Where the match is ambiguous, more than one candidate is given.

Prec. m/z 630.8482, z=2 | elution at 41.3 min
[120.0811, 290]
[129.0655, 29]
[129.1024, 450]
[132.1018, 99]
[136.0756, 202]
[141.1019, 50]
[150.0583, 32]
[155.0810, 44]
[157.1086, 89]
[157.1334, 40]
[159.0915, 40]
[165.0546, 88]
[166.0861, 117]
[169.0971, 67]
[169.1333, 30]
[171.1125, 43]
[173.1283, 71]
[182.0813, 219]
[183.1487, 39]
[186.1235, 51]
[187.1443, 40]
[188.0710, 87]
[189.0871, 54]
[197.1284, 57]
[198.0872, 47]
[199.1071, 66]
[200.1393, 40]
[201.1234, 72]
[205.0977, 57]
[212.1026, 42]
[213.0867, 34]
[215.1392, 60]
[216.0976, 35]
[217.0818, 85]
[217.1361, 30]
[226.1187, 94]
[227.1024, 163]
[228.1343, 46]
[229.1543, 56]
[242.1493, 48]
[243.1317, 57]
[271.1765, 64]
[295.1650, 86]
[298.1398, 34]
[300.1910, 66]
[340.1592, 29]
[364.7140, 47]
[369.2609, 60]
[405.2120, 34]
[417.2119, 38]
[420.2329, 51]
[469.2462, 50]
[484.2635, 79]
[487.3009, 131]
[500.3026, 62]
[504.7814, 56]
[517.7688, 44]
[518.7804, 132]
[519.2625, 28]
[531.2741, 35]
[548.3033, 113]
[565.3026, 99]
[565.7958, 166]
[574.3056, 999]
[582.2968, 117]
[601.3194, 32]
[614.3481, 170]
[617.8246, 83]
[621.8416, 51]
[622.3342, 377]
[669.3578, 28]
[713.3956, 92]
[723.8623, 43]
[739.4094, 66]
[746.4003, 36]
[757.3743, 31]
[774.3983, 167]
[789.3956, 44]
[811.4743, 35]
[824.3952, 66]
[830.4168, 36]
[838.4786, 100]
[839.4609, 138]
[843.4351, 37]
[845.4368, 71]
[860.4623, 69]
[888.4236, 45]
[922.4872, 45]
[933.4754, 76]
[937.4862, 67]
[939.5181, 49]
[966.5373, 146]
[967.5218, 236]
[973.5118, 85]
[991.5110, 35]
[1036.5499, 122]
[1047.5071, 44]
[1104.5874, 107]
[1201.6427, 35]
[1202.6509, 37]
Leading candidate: RMLFPEAQRL, 0.99
Modifications: none; Calculated mass: 1259.6809 Da; Precursor error: +0.8 ppm; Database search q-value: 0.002; Source protein: Dimethyladenosine transferase 1, mitochondrial (TFB1M, Q8WVM0); Taxon: Homo sapiens; Observed mass: 1259.682 Da
Labelled peaks: F immonium 120.0811, y1 132.1018, y2-NH3 271.1765, int PEA 298.1398, y4 487.3009, b4-NH3 531.2741, b4 548.3033, b9++ 565.3026, int PEAQR 582.2968, parent-H2O++ 621.8416, parent-NH3++ 622.3342, y6 713.3956, a6 746.4003, b6-NH3 757.3743, b6 774.3983, y7-NH3 843.4351, b7 845.4368, y7 860.4623, y9 1104.5874

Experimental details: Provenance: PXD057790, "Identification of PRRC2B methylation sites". In terms of species, the sample is from Homo sapiens. Recorded for this sample: strain: HEK 293T; extract: chymotrypsin digest. Protease used: chymotrypsin. Precursors were fragmented using HCD; instrument: Q Exactive.